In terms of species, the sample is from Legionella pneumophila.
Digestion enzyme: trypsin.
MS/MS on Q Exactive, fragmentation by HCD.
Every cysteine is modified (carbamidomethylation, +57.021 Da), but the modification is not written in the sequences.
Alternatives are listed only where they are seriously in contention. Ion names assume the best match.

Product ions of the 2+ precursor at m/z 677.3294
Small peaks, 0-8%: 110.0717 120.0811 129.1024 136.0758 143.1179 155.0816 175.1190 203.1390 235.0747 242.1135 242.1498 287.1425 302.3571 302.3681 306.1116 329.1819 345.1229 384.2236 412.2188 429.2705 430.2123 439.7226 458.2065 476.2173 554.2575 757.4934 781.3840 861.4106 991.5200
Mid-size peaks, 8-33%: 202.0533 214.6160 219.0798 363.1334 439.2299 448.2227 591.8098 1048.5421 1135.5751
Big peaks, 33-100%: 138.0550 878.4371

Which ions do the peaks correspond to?
175.1190 = y1 +R; 439.2299 = y3 +YT; 554.2575 = y4 +D; 781.3840 = y6 +NL; 878.4371 = y7 +P; 439.7226 = y7^2+; 991.5200 = y8 +L; 1048.5421 = y9 +G; 1135.5751 = y10 +S; 219.0798 = b2 +AM[+15.9949]; 306.1116 = b3 +S; 363.1334 = b4 +G; 476.2173 = b5 +L; 861.4106 = y7-NH3; 155.0816 = b2-CH4SO; 242.1135 = b3-CH4SO; 345.1229 = b4-H2O; 412.2188 = b5-CH4SO; 458.2065 = b5-H2O; 448.2227 = a5; 235.0747 = internal-M[+15.9949]S; 136.0758 = immonium Y

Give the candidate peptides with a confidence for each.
{"AM[+15.9949]SGLPNLDYTR": "very strong"}

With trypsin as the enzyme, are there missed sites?
No missed cleavages.

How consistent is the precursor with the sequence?
+3.5 ppm, based on a calculated m/z of 677.3270.

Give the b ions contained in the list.
b2, b3, b4 and b5.